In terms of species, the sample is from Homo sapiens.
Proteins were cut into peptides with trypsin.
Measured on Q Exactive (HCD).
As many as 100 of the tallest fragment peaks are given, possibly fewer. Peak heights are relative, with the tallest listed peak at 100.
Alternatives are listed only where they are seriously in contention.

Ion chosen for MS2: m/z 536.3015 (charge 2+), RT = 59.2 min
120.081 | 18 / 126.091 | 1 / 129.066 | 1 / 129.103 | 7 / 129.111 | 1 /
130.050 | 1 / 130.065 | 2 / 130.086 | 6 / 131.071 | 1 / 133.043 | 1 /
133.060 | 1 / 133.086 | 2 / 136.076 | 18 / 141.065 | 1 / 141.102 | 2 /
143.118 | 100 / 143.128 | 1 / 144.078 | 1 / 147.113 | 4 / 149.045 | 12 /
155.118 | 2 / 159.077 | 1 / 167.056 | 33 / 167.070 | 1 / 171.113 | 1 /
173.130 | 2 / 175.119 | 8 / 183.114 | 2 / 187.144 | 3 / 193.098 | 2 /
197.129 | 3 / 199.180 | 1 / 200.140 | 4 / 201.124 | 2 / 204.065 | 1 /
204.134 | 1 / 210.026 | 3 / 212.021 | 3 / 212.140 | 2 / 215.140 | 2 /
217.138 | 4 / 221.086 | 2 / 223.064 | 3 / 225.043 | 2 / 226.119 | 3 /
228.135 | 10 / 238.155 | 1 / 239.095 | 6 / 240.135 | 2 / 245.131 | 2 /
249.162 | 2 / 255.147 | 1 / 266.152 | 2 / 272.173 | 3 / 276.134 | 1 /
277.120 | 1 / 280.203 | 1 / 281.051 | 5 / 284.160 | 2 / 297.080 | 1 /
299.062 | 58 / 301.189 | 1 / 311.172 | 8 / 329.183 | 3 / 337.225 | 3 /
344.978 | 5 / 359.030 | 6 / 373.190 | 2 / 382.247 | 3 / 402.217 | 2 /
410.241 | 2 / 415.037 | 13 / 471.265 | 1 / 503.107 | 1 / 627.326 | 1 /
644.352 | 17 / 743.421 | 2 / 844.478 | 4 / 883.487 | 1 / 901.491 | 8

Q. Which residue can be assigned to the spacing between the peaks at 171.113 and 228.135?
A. Difference 57.022, in line with glycine (G) (residue mass 57.021).

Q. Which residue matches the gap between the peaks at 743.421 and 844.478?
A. For a gap of 101.057, the match is threonine (T), with residue mass 101.048.

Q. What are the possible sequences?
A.
#1 [+57.0215]-LGTVPQFPR (85%)

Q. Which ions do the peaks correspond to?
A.
ion	m/z
y1	175.119
y2	272.173
y5	644.352
y6	743.421
y7	844.478
y8	901.491
b1	171.113
b2	228.135
b3	329.183
y2-17	255.147
y3-17	402.217
y5-17	627.326
y8-18	883.487
b3-18	311.172
b4-18	410.241
a1	143.118
a2	200.140
a3	301.189
int GT-18	141.065
int GT	159.077
int TV-28	173.130
int TV-18	183.114
int VP	197.129
int TV	201.124
int PQ	226.119
int FP	245.131
int QF	276.134
int PQF	373.190
Imm-F	120.081

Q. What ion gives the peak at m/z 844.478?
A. The signal at m/z 844.478 is annotated y7: the last 7 residues (TVPQFPR), charge 1+.